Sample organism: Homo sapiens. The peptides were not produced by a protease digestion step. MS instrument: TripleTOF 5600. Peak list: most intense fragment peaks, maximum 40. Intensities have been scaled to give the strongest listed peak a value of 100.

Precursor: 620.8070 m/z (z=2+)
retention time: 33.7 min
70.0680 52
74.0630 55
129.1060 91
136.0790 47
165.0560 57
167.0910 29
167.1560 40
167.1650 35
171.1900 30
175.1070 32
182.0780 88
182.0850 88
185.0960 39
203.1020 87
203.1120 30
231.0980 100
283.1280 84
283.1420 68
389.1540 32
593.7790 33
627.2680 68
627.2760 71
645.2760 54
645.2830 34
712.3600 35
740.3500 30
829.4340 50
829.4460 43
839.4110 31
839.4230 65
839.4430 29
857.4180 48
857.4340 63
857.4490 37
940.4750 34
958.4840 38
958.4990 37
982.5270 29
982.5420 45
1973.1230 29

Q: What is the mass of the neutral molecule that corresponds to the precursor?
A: Applying (m/z − 1.00728) × 2 yields 1239.599 Da.

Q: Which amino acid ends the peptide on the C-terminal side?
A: Tyrosine [Y].

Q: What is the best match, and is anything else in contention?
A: EETERIVTTY
Certainty: 99%
Other possibilities: none close

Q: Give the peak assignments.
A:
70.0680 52 ?
74.0630 55 ?
129.1060 91 ?
136.0790 47 ?
165.0560 57 ?
167.0910 29 ?
167.1560 40 ?
167.1650 35 ?
171.1900 30 ?
175.1070 32 ?
182.0780 88 y1
182.0850 88 ?
185.0960 39 ?
203.1020 87 ?
203.1120 30 ?
231.0980 100 a2
283.1280 84 y2
283.1420 68 ?
389.1540 32 ?
593.7790 33 ?
627.2680 68 ?
627.2760 71 b5-18
645.2760 54 ?
645.2830 34 b5
712.3600 35 ?
740.3500 30 b6-18
829.4340 50 a7
829.4460 43 ?
839.4110 31 ?
839.4230 65 b7-18
839.4430 29 ?
857.4180 48 ?
857.4340 63 b7
857.4490 37 ?
940.4750 34 b8-18
958.4840 38 b8
958.4990 37 ?
982.5270 29 y8
982.5420 45 ?
1973.1230 29 ?

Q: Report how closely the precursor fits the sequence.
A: Calc. m/z 620.8064, error +0.9 ppm.

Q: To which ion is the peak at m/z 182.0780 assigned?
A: The peak at m/z 182.0780 is y1: the last residue (Y), charge 1+.

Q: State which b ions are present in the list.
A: b5, b7 and b8.

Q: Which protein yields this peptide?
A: Dynamin-2 (DNM2, P50570), residues 454 to 463.